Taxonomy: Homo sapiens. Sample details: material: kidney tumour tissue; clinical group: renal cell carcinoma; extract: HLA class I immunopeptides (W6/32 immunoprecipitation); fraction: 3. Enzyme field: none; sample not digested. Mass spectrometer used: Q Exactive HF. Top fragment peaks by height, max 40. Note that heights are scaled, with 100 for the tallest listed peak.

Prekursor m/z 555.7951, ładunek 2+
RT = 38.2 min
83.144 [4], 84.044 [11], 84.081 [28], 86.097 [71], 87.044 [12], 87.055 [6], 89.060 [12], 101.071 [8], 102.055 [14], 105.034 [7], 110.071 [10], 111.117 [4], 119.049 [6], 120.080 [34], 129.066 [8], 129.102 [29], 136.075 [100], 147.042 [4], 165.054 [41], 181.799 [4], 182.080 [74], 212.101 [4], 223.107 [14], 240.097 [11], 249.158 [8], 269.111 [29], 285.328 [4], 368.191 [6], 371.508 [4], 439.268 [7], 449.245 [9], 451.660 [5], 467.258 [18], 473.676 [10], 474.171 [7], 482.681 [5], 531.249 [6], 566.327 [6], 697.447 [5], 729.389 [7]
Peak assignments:
a1	84.044
imm. K-NH3	84.081
imm. L/I	86.097
imm. Q	101.071
imm. Y	136.075
y1	182.080
a2	212.101
b2	240.097
y2	269.111
b3	368.191
b4-H2O	449.245
b4	467.258
b5	566.327
b6	729.389
ID: [-17.0265]-QQKVVYLSY [99%]
Theoretical neutral mass: 1109.5757 Da
Share of listed intensity explained: 58%
Source protein: Macrosialin (CD68, P34810)
Order taken from the database: Q1-Q2